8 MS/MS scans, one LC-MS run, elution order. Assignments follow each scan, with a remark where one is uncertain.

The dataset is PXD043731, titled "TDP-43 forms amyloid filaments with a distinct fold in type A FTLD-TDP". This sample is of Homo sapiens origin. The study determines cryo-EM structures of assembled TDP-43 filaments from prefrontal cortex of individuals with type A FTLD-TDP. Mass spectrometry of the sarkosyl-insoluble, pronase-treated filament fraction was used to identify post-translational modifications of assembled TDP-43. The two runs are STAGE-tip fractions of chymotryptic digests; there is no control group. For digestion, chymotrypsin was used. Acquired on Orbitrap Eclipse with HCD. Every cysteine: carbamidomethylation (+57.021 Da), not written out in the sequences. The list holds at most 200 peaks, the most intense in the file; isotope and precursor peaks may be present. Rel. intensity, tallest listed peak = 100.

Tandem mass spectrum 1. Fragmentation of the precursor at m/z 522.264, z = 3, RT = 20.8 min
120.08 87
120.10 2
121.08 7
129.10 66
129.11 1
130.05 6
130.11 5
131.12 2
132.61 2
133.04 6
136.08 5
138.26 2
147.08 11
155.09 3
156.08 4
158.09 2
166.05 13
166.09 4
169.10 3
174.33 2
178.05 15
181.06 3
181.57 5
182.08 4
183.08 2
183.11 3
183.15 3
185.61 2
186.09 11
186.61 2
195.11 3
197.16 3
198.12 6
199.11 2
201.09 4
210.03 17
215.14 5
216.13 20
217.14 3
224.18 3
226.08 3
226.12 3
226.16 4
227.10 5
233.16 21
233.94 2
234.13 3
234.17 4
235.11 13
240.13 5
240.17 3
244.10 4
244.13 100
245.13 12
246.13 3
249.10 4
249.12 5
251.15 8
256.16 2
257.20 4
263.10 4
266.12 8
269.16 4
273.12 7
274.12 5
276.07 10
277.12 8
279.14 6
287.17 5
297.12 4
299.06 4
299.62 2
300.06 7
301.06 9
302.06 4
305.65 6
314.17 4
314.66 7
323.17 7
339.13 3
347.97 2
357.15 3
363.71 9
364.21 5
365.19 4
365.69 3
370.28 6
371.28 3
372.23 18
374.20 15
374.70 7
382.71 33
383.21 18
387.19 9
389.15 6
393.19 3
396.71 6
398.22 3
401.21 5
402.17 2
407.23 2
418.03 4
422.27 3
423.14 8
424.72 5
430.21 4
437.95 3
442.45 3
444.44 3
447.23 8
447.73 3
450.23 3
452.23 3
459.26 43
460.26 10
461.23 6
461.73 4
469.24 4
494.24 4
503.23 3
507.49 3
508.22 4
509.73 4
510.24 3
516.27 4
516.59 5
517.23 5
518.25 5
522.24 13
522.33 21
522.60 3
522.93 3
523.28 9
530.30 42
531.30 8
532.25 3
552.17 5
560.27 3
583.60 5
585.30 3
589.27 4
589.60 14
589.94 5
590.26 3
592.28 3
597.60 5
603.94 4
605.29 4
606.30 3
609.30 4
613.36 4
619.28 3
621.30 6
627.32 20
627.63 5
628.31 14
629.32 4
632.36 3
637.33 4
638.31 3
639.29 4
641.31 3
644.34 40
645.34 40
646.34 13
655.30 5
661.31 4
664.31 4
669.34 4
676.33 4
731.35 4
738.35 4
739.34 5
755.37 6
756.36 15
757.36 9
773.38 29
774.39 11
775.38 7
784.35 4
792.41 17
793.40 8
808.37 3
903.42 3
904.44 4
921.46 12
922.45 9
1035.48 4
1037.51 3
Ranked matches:
#1 KKICDFENASKPQ, 0.99
Annotation: 244.13 [y2]; 120.08 [Imm-F]; 129.10 [b2 2+]; 459.26 [y4]; 530.30 [y5]; 644.34 [y6]; 773.38 [y7]; 216.13 [SK internal]; 627.32 [b5-H2O]; 372.23 [y3]; 792.41 [b6]; 756.36 [y7-NH3]; 628.31 [b5-H2O 13C]; 235.11 [DF-CO internal]; 245.13 [y2 13C]; 921.46 [b7]; 186.09 [NA internal]; 147.08 [y1]; 774.39 [y7 13C]; 276.07 [CD internal]; 460.26 [y4 13C]; 757.36 [y7-NH3 13C]; 922.45 [b7 13C]; 387.19 [y7 2+]; 531.30 [y5 13C]; 423.14 [CDF internal]; 277.12 [FE internal]; 121.08 [Imm-F 13C]; 273.12 [NAS internal]; 323.17 [b5 2+]; 314.66 [b5-NH3 2+]; 755.37 [y7-H2O]; 389.15 [ICD internal]; 461.23 [b7 2+]; 370.28 [b3]; 133.04 [Imm-C(cam)]; 198.12 [SK-H2O internal]; 396.71 [b6 2+]; 130.05 [y1-NH3]; 227.10 [y2-NH3]; 274.12 [IC internal]; 516.59 [p-NH3 3+]; 249.12 [FE-CO internal]; 401.21 [NASK internal]; 518.25 [b8 2+]; 287.17 [ASK internal]; 552.17 [CDFE internal]; 257.20 [b2]; 314.17 [b5-H2O 2+]; 461.73 [b7 2+ 13C]; 1035.48 [b8]; 263.10 [DF internal]; 629.32 [b5-H2O 13C2]; 269.16 [ASK-H2O internal]; 226.16 [KP internal]; 904.44 [b7-NH3]; 516.27 [p-H2O 3+]; 509.73 [b8-NH3 2+]; 226.12 [y2-H2O]; 903.42 [y8-NH3]; 452.23 [b7-H2O 2+]; 371.28 [b3 13C]; 240.17 [b2-NH3]; 217.14 [SK internal 13C]; 402.17 [ENAS internal]; 158.09 [NA-CO internal]; 120.10 [b2-H2O 2+]

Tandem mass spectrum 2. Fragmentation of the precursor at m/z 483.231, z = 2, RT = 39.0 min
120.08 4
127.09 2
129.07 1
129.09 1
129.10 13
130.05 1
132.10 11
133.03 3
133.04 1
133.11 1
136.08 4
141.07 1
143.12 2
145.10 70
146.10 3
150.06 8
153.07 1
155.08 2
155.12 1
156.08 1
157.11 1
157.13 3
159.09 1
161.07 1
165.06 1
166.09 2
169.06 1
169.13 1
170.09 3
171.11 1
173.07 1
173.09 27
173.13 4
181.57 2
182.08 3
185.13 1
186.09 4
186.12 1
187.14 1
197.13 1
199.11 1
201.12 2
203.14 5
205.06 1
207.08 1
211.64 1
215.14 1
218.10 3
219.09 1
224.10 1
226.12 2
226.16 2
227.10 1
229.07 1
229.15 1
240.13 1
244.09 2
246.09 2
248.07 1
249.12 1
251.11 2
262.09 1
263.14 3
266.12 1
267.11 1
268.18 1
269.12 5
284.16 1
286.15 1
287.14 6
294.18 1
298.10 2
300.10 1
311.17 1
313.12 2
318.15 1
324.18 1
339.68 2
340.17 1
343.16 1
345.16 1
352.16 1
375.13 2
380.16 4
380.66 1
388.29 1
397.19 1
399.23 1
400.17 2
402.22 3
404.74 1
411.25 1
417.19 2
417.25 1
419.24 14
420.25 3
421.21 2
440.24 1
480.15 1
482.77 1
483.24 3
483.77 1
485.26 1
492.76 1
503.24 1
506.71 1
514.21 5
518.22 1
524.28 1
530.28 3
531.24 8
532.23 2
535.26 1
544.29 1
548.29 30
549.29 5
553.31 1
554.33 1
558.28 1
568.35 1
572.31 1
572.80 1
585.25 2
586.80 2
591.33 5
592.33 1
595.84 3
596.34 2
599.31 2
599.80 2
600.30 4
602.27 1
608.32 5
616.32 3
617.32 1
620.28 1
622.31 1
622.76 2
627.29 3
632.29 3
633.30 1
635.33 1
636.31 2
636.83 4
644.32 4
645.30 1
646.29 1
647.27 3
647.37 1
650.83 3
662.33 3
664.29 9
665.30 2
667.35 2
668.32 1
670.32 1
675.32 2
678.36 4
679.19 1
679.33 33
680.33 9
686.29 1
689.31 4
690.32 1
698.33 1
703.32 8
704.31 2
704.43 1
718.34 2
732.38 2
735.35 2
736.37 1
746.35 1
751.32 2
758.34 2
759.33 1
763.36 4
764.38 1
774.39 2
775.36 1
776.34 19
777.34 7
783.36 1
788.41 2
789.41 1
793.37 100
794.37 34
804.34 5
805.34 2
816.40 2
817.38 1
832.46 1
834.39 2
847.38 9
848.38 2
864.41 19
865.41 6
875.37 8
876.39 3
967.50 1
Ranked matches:
#1 TANMERIM, 0.99
Annotation: 793.37 [y6]; 145.10 [a2]; 794.37 [y6 13C]; 679.33 [y5]; 548.29 [y4]; 173.09 [b2]; 864.41 [y7]; 776.34 [y6-NH3]; 419.24 [y3]; 847.38 [y7-NH3]; 680.33 [y5 13C]; 150.06 [y1]; 703.32 [b6]; 531.24 [NMER internal]; 777.34 [y6-NH3 13C]; 287.14 [b3]; 865.41 [y7 13C]; 549.29 [y4 13C]; 269.12 [b3-H2O]; 186.09 [AN internal]; 530.28 [y4-H2O]; 218.10 [NM-CO internal]; 146.10 [a2 13C]; 402.22 [y3-NH3]; 420.25 [y3 13C]; 263.14 [y2]; 246.09 [NM internal]; 400.17 [b4-H2O]; 675.32 [a6]; 155.08 [b2-H2O]; 788.41 [a7]; 848.38 [y7-NH3 13C]; 417.19 [MER internal]; 375.13 [NME internal]; 816.40 [b7]; 775.36 [y6-H2O]; 340.17 [y5 2+]; 397.19 [y6 2+]; 789.41 [a7 13C]; 686.29 [b6-NH3]; 343.16 [b6-H2O 2+]; 352.16 [b6 2+]; 286.15 [ER internal]

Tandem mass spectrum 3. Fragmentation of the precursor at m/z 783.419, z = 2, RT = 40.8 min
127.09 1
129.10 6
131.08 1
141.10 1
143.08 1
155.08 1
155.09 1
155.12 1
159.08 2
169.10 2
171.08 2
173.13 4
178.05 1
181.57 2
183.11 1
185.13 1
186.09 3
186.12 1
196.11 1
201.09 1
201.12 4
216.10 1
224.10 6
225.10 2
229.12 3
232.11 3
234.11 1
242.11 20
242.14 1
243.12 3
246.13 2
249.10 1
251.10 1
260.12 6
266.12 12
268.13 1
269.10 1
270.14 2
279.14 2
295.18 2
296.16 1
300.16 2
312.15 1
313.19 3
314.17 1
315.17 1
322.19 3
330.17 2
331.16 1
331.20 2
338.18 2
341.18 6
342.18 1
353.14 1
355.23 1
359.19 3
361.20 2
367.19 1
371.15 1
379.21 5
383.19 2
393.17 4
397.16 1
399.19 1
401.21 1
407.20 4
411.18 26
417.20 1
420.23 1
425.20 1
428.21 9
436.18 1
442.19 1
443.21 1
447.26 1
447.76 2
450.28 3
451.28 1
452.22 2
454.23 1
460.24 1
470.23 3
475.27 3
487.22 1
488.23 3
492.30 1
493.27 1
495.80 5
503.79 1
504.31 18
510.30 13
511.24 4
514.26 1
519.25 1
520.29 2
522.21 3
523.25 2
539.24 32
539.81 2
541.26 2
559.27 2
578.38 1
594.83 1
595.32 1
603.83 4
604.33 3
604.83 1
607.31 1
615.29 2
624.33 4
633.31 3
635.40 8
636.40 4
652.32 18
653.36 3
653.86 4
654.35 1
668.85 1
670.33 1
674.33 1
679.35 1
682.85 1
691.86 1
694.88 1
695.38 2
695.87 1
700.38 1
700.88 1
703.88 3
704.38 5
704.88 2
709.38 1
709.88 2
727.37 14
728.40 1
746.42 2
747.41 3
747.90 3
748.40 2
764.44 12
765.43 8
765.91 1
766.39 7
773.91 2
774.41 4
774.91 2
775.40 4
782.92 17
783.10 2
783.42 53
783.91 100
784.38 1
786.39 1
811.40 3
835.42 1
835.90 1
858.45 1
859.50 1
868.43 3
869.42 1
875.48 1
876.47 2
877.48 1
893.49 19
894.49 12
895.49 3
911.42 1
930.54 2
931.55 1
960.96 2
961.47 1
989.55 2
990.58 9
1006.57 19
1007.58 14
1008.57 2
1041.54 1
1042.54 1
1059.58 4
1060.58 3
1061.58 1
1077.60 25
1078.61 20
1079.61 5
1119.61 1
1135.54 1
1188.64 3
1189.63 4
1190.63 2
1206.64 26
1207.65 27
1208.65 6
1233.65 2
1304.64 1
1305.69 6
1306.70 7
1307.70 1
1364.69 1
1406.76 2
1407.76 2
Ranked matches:
#1 ASTVEALEEGKKRF via the M+1 peak, 0.99
Annotation: 783.42 [p 2+ 13C]; 1207.65 [y10 13C]; 1206.64 [y10]; 1077.60 [y9]; 242.11 [b3-H2O]; 1078.61 [y9 13C]; 893.49 [y7]; 1006.57 [y8]; 782.92 [p 2+]; 1007.58 [y8 13C]; 894.49 [y7 13C]; 764.44 [y6]; 635.40 [y5]; 260.12 [b3]; 1208.65 [y10 13C2]; 341.18 [b4-H2O]; 1079.61 [y9 13C2]; 1189.63 [y10-NH3]; 636.40 [y5 13C]; 603.83 [y10 2+]; 653.86 [y11 2+ 13C]; 774.41 [p-NH3 2+]; 703.88 [y12 2+]; 450.28 [y3]; 322.19 [y2]; 470.23 [b5-H2O]; 1188.64 [y10-H2O]; 604.33 [y10 2+ 13C]; 895.49 [y7 13C2]; 243.12 [b3-H2O 13C]; 747.41 [y13 2+]; 488.23 [b5]; 359.19 [b4]; 653.36 [y11 2+]; 331.20 [a4]; 1190.63 [y10-NH3 13C]; 330.17 [TVE internal]; 541.26 [b6-H2O]; 300.16 [VEA internal]; 1008.57 [y8 13C2]; 774.91 [p-NH3 2+ 13C]; 159.08 [b2]; 1407.76 [y12 13C]; 1406.76 [y12]; 695.38 [y12-NH3 2+]; 559.27 [b6]; 989.55 [y8-NH3]; 773.91 [p-H2O 2+]; 342.18 [b4-H2O 13C]; 503.79 [y8 2+]; 654.35 [b7-H2O]; 595.32 [y10-H2O 2+ 13C]; 578.38 [y4]; 594.83 [y10-H2O 2+]; 417.20 [STVE internal]; 875.48 [y7-H2O]; 312.15 [TVE-H2O internal]; 691.86 [b13-NH3 2+]; 604.83 [y10 2+ 13C2]; 694.88 [y12-H2O 2+]; 314.17 [EAL internal]; 131.08 [a2]; 315.17 [EGK internal]; 401.21 [TVEA internal]; 443.21 [EALE internal]; 695.87 [y12-NH3 2+ 13C]; 700.38 [b13 2+]; 460.24 [a5]

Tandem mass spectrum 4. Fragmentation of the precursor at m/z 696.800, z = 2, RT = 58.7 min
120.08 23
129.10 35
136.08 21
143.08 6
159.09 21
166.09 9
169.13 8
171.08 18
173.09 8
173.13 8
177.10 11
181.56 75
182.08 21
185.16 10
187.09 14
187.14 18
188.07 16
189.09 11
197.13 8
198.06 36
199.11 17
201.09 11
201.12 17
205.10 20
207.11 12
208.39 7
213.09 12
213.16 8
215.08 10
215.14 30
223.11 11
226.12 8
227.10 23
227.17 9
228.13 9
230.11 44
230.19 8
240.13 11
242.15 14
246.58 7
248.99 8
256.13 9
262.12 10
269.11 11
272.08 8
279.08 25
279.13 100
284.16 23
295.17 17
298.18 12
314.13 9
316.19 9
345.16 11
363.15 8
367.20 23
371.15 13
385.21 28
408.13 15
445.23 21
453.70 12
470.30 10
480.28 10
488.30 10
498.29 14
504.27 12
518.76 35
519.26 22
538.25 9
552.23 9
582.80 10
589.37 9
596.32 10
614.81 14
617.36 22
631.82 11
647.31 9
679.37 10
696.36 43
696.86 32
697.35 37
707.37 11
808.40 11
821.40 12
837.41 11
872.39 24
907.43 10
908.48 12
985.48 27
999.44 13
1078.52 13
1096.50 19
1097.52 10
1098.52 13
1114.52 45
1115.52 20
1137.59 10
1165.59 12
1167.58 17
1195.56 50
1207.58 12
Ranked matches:
#1 MM(ox)ELNDRFASY, 0.55
#2 M(ox)MELNDRFASY, 0.40
Positional isomers that this scan does not fully resolve.
Annotation for the leading candidate: 1114.52 [y9]; 985.48 [y8]; 279.08 [b2]; 872.39 [y7]; 120.08 [Imm-F]; 136.08 [Imm-Y]; 182.08 [y1]; 1115.52 [y9 13C]; 1096.50 [y9-H2O]; 408.13 [b3]; 453.70 [b7 2+]; 269.11 [y2]; 215.08 [b2-CH4SO]

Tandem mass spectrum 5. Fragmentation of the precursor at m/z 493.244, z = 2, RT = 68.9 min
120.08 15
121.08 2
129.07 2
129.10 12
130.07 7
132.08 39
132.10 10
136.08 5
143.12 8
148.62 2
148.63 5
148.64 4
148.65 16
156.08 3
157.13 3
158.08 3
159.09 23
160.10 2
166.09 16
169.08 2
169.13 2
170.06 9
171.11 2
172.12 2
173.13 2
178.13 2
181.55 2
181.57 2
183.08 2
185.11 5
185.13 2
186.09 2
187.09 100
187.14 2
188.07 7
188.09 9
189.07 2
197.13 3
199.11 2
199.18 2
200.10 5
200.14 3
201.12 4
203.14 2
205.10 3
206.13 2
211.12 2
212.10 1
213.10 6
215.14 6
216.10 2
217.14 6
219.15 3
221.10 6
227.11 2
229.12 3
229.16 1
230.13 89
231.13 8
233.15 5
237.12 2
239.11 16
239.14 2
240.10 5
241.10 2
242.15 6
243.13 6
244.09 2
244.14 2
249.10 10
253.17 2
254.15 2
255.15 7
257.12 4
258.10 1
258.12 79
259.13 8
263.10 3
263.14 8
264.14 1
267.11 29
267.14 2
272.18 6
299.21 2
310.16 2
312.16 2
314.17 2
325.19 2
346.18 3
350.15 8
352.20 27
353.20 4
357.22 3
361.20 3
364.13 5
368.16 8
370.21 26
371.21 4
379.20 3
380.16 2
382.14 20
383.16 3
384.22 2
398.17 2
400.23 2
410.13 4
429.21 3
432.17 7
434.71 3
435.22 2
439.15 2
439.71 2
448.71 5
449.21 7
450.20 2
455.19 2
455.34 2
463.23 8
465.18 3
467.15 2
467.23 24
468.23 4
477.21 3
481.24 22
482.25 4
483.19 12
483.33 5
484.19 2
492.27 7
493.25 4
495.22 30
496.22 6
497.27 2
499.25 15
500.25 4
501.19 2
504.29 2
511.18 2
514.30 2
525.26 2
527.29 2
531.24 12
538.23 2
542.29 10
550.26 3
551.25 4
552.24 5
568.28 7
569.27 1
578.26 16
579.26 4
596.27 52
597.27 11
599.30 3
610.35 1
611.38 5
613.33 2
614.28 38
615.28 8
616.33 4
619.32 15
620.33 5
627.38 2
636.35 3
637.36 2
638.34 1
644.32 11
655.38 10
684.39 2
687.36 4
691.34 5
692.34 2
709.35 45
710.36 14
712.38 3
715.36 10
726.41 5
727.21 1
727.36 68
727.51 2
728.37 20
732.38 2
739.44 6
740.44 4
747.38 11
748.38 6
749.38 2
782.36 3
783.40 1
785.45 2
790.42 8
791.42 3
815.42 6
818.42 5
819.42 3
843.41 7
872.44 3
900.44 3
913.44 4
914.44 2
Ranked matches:
#1 AWLDEHTL via the M+1 peak, 0.99
Annotation: 230.13 [a2]; 258.12 [b2]; 727.36 [y6]; 596.27 [y5-H2O]; 709.35 [y6-H2O]; 614.28 [y5]; 495.22 [LDEH internal]; 267.11 [EH internal]; 352.20 [y3-H2O]; 370.21 [y3]; 159.09 [Imm-W]; 481.24 [y4-H2O]; 382.14 [DEH internal]; 728.37 [y6 13C]; 239.11 [HT internal]; 499.25 [y4]; 710.36 [y6-H2O 13C]; 483.19 [DEHT internal]; 597.27 [y5-H2O 13C]; 132.10 [y1]; 249.10 [EH-H2O internal]; 615.28 [y5 13C]; 259.13 [b2 13C]; 231.13 [a2 13C]; 350.15 [EHT-H2O internal]; 368.16 [EHT internal]; 221.10 [HT-H2O internal]; 496.22 [LDEH internal 13C]; 215.14 [y2-H2O]; 364.13 [DEH-H2O internal]; 233.15 [y2]; 371.21 [y3 13C]; 201.12 [LD-CO internal]; 482.25 [y4-H2O 13C]; 353.20 [y3-H2O 13C]; 913.44 [y7]; 229.12 [LD internal]; 211.12 [HT-CO internal]; 484.19 [DEHT internal 13C]; 160.10 [Imm-W 13C]; 914.44 [y7 13C]

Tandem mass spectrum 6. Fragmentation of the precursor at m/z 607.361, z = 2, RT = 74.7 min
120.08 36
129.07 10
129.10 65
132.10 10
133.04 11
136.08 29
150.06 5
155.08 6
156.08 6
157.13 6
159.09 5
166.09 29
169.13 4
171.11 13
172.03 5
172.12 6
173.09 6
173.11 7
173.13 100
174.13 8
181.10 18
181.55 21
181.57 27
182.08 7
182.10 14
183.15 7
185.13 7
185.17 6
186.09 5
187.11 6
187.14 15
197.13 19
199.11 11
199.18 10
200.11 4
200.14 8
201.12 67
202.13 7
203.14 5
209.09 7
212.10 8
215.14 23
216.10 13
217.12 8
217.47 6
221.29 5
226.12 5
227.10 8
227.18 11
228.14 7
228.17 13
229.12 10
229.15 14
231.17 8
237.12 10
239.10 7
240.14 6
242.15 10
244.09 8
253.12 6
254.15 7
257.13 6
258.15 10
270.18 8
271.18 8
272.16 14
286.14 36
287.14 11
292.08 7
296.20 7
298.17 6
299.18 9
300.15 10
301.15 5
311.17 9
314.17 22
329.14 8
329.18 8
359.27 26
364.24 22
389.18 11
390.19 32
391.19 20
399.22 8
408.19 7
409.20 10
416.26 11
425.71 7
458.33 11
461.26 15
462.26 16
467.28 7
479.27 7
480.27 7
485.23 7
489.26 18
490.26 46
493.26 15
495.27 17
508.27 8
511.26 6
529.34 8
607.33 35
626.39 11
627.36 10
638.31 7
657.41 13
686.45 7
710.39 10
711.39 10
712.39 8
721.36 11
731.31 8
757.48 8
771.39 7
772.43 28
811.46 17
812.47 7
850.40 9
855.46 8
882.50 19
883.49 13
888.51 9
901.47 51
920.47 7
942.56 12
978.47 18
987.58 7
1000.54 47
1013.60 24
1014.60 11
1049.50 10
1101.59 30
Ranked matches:
#1 SLAGQAEVVKVL, 0.99
Annotation: 173.13 [a2]; 201.12 [b2]; 359.27 [y3]; 1013.60 [y10]; 272.16 [b3]; 942.56 [y9]; 1014.60 [y10 13C]; 458.33 [y4]; 242.15 [LAG internal]; 132.10 [y1]; 300.15 [AEV internal]; 311.17 [b4-H2O]; 329.14 [QAE internal]; 757.48 [y7]; 399.22 [AEVV internal]; 329.18 [b4]; 855.46 [b9]; 174.13 [a2 13C]; 231.17 [y2]; 254.15 [b3-H2O]; 202.13 [b2 13C]; 686.45 [y6]; 511.26 [b6-NH3]; 257.13 [AGQ internal]

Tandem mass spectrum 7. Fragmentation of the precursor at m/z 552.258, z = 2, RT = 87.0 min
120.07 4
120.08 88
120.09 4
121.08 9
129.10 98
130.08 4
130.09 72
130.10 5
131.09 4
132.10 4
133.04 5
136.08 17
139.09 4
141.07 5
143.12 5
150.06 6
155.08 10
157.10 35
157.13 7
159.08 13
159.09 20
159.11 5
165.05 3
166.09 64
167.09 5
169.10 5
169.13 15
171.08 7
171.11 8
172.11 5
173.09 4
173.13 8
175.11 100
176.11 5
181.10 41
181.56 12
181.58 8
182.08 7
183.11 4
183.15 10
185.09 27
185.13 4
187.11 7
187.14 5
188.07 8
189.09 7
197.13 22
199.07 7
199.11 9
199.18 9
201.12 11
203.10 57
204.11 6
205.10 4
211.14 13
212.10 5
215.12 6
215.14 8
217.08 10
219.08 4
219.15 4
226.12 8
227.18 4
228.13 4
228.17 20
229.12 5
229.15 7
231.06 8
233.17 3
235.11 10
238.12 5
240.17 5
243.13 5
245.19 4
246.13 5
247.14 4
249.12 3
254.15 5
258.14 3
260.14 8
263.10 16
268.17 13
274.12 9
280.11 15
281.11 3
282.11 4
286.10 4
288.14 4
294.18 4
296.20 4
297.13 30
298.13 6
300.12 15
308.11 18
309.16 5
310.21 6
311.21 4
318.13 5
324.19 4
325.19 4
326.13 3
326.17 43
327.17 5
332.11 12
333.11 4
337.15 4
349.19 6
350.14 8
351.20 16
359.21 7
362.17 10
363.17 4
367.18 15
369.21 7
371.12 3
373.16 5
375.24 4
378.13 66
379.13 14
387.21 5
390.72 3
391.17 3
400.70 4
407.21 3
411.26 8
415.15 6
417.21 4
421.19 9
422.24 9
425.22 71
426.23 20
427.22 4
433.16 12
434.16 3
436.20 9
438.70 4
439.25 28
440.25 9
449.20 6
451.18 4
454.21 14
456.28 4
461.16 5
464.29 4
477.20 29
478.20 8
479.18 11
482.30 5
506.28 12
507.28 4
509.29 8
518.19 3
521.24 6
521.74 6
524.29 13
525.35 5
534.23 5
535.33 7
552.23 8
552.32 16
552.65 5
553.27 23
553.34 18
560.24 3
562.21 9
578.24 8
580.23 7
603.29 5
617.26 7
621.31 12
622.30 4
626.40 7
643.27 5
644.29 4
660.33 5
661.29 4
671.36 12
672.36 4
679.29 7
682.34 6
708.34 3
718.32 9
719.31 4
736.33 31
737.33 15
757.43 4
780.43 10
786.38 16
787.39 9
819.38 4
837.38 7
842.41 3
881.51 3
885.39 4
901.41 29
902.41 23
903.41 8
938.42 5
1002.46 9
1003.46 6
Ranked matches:
#1 TTDDFVKMF, 0.99
Annotation: 175.11 [a2]; 120.08 [Imm-F]; 425.22 [y3]; 378.13 [DDF internal]; 166.09 [y1]; 203.10 [b2]; 297.13 [y2]; 901.41 [y7]; 477.20 [DDFV internal]; 185.09 [b2-H2O]; 902.41 [y7 13C]; 426.23 [y3 13C]; 786.38 [y6]; 300.12 [b3-H2O]; 379.13 [DDF internal 13C]; 524.29 [y4]; 506.28 [y4-H2O]; 332.11 [TDD internal]; 433.16 [b4]; 671.36 [y5]; 479.18 [TDDF internal]; 362.17 [DFV internal]; 562.21 [b5-H2O]; 121.08 [Imm-F 13C]; 1002.46 [y8]; 787.39 [y6 13C]; 552.23 [a5]; 478.20 [DDFV internal 13C]; 903.41 [y7 13C2]; 679.29 [b6]; 580.23 [b5]; 359.21 [VKM internal]; 1003.46 [y8 13C]; 415.15 [b4-H2O]; 298.13 [y2 13C]; 204.11 [b2 13C]; 318.13 [b3]; 176.11 [a2 13C]; 938.42 [b8]; 167.09 [y1 13C]; 333.11 [TDD internal 13C]; 672.36 [y5 13C]; 661.29 [b6-H2O]; 375.24 [FVK internal]; 407.21 [y3-H2O]; 434.16 [b4 13C]

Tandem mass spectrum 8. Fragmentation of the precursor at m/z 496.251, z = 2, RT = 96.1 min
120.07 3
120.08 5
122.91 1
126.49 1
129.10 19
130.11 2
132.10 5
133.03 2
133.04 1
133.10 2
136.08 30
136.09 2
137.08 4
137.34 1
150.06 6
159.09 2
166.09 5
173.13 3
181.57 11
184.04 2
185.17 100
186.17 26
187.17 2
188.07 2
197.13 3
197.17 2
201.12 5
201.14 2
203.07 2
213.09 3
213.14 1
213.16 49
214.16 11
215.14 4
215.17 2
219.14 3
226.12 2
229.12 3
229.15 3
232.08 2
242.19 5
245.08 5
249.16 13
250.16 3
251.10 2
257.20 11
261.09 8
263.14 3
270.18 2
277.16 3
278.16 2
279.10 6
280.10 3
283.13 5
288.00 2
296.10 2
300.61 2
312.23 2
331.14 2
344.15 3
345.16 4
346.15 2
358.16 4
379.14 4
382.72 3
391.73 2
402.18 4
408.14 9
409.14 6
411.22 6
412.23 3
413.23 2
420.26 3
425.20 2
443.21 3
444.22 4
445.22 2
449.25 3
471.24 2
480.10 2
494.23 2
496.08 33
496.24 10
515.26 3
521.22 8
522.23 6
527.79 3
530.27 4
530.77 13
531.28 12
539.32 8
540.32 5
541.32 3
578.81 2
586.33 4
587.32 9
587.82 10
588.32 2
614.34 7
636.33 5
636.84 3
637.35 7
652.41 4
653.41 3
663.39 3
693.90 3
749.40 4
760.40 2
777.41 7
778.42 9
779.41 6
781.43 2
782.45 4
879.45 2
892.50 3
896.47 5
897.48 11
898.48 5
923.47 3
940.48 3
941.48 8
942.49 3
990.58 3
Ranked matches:
#1 CAIGIVVEM, 0.90
Annotation: 261.09 [y2-H2O]; 614.34 [b6]; 150.06 [y1]; 279.10 [y2]; 402.18 [b4]; 586.33 [a6]; 345.16 [b3]; 515.26 [b5]; 232.08 [b2]; 133.04 [a1]